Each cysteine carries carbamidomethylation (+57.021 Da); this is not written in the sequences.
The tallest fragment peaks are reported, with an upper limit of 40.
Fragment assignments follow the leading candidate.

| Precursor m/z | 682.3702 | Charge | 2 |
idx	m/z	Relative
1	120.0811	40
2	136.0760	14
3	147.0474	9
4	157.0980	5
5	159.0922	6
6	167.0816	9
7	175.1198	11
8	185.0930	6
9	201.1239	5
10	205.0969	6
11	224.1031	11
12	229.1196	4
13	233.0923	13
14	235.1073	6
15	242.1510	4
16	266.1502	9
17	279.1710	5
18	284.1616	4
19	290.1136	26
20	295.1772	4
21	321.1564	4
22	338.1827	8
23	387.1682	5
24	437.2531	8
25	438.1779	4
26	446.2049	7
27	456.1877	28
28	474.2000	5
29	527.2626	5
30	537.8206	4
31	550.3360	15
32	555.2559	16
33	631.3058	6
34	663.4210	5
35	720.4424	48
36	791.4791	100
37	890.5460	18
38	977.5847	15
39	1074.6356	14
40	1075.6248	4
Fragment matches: 175.1198 (y1) | 338.1827 (y2) | 437.2531 (y3) | 550.3360 (y4) | 663.4210 (y5) | 720.4424 (y6) | 791.4791 (y7) | 890.5460 (y8) | 977.5847 (y9) | 1074.6356 (y10) | 537.8206 (y10++) | 233.0923 (b2) | 290.1136 (b3) | 387.1682 (b4) | 474.2000 (b5) | 321.1564 (y2-NH3) | 456.1877 (b5-H2O) | 555.2559 (b6-H2O) | 205.0969 (a2) | 446.2049 (a5) | 157.0980 (internal-PS-CO) | 167.0816 (internal-PS-H2O) | 185.0930 (internal-PS) | 242.1510 (internal-AGI) | 266.1502 (internal-PSV-H2O) | 284.1616 (internal-PSV) | 120.0811 (Imm-F) | 136.0760 (Imm-Y)
Call: [+27.9949]-GFGPSVAGIIVYR
Confidence: 0.90
Alternative assignments: none in contention
Formula: C64H98N16O17
Calculated mass: 1362.7296 Da
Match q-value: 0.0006
Species: Sordaria macrospora
Residues whose order the peaks leave open: G1-F2

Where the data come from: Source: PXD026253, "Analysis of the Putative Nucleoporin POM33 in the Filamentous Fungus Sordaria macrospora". The specimen is from Sordaria macrospora. Experimental condition: material: mycelium; medium: biomalt maize medium (BMM), liquid; time: 3 days growth; extract: anti-TagRFP-T pulldown, in-gel tryptic digest. Proteins were digested with trypsin. Spectra from Q Exactive HF. Multiply charged fragments may be listed at their singly charged m/z, since the data were charge-deconvoluted.